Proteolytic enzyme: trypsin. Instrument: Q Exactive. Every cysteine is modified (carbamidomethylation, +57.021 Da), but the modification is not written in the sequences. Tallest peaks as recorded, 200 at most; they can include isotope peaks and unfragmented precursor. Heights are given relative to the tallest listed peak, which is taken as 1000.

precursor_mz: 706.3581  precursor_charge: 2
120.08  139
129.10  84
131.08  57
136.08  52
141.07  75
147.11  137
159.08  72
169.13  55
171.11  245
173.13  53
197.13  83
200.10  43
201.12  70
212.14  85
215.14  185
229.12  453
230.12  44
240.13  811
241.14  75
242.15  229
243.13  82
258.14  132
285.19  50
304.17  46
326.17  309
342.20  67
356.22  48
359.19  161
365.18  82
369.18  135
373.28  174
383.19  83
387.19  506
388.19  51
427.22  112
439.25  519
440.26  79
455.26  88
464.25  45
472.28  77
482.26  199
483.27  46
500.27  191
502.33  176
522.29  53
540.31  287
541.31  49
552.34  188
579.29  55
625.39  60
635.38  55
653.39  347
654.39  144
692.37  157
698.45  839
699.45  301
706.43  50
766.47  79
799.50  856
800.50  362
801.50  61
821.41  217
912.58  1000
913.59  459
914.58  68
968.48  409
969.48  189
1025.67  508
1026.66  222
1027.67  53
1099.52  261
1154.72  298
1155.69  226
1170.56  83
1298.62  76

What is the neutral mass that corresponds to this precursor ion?
Using (m/z − 1.00728) × 2, the mass is 1410.702 Da.

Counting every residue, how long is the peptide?
A total of 12 residues.

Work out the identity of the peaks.
304.17 y2, 579.29 y4, 692.37 y5, 821.41 y6, 968.48 y7, 1099.52 y8, 1170.56 y9, 1298.62 y11, 171.11 b2, 242.15 b3, 120.08 imm. F, 969.48 y7 iso1

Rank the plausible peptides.
1) IGAAMFELFQER (confidence 99%)

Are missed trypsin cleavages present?
None were missed.

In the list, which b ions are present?
b2 and b3.